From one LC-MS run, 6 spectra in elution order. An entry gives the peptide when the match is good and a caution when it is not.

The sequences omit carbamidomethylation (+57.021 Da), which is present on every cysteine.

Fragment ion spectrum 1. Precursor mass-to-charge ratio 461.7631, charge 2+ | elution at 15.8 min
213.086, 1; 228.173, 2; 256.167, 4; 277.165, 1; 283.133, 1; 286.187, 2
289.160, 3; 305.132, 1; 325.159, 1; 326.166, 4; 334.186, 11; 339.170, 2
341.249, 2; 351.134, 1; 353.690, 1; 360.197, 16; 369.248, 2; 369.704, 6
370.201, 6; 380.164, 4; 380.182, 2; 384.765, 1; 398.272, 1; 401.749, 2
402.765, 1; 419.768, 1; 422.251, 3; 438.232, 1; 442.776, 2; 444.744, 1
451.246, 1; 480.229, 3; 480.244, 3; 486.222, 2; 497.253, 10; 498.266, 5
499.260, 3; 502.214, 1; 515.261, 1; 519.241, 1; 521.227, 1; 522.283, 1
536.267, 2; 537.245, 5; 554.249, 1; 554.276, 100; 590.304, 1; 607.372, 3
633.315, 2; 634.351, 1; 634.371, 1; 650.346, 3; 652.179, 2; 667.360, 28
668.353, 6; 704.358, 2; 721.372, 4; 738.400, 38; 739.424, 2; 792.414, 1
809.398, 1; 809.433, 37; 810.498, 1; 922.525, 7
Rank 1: LAAIGHANR [almost certain]
Assigned peaks: a_3 = 228.173, b_3 = 256.167, y_2 = 289.160, y_6^2 = 334.186, y_3 = 360.197, b_4 = 369.248, y_7^2 = 369.704, internal GHAN = 380.164, y_4-17 = 480.229, y_4 = 497.253, y_5-17 = 537.245, y_5 = 554.276, b_7 = 634.371, y_6 = 667.360, y_7-17 = 721.372, y_7 = 738.400, y_8-17 = 792.414, y_8 = 809.433

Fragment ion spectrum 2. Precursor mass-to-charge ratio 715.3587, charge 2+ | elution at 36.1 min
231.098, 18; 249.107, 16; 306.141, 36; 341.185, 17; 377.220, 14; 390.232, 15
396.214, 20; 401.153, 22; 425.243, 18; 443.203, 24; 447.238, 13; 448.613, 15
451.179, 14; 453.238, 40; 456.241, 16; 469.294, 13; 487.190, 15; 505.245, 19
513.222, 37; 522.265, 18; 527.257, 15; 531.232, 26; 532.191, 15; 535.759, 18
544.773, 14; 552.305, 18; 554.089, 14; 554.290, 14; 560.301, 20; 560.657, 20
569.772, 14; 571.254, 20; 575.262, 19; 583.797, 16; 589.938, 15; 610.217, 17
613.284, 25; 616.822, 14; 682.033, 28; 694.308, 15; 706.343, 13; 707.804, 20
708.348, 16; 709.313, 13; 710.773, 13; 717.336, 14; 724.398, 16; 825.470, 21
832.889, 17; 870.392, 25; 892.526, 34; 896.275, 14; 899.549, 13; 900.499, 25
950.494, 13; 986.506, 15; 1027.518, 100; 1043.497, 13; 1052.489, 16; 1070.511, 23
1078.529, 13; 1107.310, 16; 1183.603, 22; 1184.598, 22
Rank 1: LSDNTPQGGISLVE [more likely than not]
Assigned peaks: y_4 = 447.238, b_5-18 = 513.222, b_5 = 531.232, parent-18^2 = 706.343, b_9 = 870.392, b_11-18 = 1052.489, b_11 = 1070.511, b_12 = 1183.603, b_12+i = 1184.598

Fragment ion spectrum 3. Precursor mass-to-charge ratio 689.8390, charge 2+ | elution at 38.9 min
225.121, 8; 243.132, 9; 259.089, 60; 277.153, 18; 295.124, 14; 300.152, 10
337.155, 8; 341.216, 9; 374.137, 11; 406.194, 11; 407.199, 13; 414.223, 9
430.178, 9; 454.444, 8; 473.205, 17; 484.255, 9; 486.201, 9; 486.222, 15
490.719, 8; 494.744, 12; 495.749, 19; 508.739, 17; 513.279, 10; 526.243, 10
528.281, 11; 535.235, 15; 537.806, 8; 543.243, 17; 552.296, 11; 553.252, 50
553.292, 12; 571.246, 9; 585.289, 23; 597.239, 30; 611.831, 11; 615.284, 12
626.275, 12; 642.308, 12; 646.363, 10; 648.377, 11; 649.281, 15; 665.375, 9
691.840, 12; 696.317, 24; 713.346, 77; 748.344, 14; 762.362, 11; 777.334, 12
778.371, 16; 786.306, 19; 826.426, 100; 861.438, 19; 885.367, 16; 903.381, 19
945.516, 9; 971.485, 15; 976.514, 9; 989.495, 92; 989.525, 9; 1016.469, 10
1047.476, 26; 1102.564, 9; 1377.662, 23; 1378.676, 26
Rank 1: VLQDADAIYLEE [almost certain]
Assigned peaks: y_2-18 = 259.089, b_3 = 341.216, internal YLE = 406.194, y_4-18 = 535.235, y_4 = 553.252, b_6 = 642.308, b_7-17 = 696.317, b_7 = 713.346, b_8 = 826.426, b_9-18 = 971.485, b_9 = 989.495, b_10 = 1102.564, parent = 1378.676

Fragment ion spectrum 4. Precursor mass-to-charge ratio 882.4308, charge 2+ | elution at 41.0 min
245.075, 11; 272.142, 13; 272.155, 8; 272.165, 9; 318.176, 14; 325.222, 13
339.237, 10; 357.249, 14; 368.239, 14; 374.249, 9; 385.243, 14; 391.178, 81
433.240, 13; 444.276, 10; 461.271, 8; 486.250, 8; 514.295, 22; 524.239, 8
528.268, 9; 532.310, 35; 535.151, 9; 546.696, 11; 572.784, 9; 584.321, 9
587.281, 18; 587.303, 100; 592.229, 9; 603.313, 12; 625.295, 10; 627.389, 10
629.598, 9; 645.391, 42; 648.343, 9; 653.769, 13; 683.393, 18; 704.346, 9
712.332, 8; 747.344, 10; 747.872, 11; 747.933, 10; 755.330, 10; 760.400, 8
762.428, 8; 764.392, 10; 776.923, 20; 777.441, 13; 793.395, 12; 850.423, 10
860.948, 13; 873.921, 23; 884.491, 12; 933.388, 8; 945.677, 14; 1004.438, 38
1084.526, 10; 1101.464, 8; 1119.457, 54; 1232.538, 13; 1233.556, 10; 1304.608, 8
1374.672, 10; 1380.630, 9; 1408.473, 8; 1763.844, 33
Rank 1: VATLFIDADACPVKDE [almost certain]
Assigned peaks: y_2-18 = 245.075, b_3 = 272.165, internal PVK = 325.222, a_4 = 357.249, b_4 = 385.243, y_3 = 391.178, internal ATLF = 433.240, b_5-18 = 514.295, b_5 = 532.310, y_5 = 587.303, b_6-18 = 627.389, b_6 = 645.391, y_6 = 747.344, parent-17^2 = 873.921, y_8 = 933.388, y_9 = 1004.438, y_10-18 = 1101.464, y_10 = 1119.457, y_11 = 1232.538, parent = 1763.844

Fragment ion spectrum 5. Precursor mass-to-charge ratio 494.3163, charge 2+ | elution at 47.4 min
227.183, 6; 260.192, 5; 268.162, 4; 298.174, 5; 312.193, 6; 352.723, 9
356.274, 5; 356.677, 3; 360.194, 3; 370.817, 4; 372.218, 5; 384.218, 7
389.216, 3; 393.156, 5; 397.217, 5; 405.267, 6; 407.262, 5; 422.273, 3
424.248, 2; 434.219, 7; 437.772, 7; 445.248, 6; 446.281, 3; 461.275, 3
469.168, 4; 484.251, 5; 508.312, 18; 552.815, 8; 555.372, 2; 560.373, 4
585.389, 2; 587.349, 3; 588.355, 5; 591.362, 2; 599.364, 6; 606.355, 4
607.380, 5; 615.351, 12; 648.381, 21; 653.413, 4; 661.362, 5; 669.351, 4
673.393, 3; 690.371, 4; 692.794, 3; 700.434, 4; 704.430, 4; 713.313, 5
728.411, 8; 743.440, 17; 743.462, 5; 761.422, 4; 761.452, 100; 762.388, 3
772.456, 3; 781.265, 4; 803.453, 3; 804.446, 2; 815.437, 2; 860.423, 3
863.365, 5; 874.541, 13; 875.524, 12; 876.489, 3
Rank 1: LLGPVTFLK [almost certain]
Assigned peaks: y_2 = 260.192, internal LGP = 268.162, internal PVT = 298.174, y_6^2 = 352.723, y_3 = 407.262, y_8^2 = 437.772, internal VTFL = 461.275, y_4 = 508.312, y_5 = 607.380, y_6 = 704.430, y_7-18 = 743.440, y_7 = 761.452, y_8 = 874.541

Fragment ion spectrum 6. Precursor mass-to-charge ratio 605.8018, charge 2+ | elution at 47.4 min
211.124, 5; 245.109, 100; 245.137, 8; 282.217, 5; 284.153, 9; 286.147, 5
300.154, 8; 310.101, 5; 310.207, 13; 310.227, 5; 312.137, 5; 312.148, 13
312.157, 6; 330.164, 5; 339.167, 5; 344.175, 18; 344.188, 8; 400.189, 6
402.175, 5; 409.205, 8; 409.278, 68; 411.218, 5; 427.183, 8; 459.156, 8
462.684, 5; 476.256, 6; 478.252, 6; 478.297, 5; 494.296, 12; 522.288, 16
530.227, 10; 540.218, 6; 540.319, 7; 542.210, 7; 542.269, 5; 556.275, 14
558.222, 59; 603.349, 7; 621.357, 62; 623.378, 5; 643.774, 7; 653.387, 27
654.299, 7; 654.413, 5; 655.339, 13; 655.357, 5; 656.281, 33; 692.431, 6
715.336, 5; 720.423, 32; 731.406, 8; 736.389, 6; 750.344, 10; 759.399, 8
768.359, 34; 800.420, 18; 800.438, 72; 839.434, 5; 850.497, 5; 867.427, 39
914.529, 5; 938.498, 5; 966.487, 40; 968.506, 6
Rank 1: MDPDVPLVVPE [almost certain]
Assigned peaks: y_2 = 245.109, internal PDV = 312.157, y_3 = 344.188, internal PDVP = 409.205, internal VPLV = 409.278, internal DPDV = 427.183, b_4 = 459.156, internal PDVPL = 522.288, a_5 = 530.227, b_5-18 = 540.218, b_5 = 558.222, internal PDVPLV = 621.357, y_6 = 653.387, b_7-18 = 750.344, b_7 = 768.359, a_8 = 839.434, b_8 = 867.427, a_9 = 938.498, b_9 = 966.487

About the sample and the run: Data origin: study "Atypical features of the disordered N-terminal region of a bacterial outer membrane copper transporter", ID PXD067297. The biological material was derived from Caulobacter vibrioides NA1000. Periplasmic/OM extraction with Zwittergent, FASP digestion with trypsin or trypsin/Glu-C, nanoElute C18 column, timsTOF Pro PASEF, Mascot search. The peptides come from proteins digested with trypsin. The instrument was timsTOF Pro.